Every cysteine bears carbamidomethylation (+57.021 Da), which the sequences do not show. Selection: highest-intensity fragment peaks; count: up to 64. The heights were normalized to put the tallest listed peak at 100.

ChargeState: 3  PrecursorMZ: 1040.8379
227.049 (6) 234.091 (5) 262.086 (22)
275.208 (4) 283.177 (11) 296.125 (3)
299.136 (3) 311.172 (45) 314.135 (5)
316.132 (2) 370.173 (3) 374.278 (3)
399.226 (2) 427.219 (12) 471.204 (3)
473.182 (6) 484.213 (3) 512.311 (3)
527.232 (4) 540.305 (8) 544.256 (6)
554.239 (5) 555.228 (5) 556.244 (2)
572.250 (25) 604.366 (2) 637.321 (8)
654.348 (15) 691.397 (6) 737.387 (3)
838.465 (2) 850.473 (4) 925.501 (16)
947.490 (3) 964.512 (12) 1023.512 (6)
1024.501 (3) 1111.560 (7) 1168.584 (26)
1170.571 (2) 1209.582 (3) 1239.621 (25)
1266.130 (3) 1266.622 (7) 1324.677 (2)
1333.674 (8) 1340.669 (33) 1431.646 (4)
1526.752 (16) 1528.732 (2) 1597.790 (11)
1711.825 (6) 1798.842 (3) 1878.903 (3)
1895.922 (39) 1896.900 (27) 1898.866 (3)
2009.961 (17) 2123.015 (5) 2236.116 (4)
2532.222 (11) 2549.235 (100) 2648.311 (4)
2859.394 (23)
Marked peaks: {"a2+": 234.09, "b2+": 262.09, "y2+": 275.21, "PSE-H2O internal": 296.13, "NPS internal": 299.14, "PNV internal": 311.17, "PSE internal": 314.14, "PSNA internal": 370.17, "y3+": 374.28, "PSEL internal": 427.22, "CPNV internal": 471.20, "b4+": 473.18, "PSELL internal": 540.31, "a5+": 544.26, "b5-H2O+": 554.24, "b5-NH3+": 555.23, "b5+": 572.25, "y5+": 604.37, "PSELLN internal": 654.35, "y6+": 691.40, "y7+": 838.47, "y8+": 925.50, "y9-NH3+": 1023.51, "b10+": 1111.56, "y11+": 1168.58, "y12+": 1239.62, "y24-H2O++": 1266.13, "y24-NH3++": 1266.62, "y25++": 1324.68, "y13+": 1340.67, "y14+": 1526.75, "y15+": 1597.79, "y16+": 1711.83, "y17+": 1798.84, "y18-NH3+": 1878.90, "y18+": 1895.92, "b19+": 2009.96, "y20+": 2123.02, "y21+": 2236.12, "y24-NH3+": 2532.22, "y24+": 2549.24, "y25+": 2648.31, "y27+": 2859.39}
Putative peptide: TCPNVPSELLNPSNAWTAGADSFSTEVKK
Reliability: 99%
Mods: only the fixed ones
Formula: C135H210N36O47S
Intensity explained: 83%
Bonds covered: 21 of 28
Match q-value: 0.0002
Order not shown by the fragments: T1-C2, P3-N4, P6-E8, A20-D21, T25-E26

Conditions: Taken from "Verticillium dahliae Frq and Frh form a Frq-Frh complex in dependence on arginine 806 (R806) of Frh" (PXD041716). The sample was obtained from Verticillium dahliae JR2. Sample details: strain: JR2; material: mycelium; medium: simulated xylem medium; time: 2 days; extract: GFP pull-down eluate. enzyme=trypsin. The experiment used Q Exactive HF as its mass spectrometer. Charge deconvolution was applied to those fragments whose charge was readable.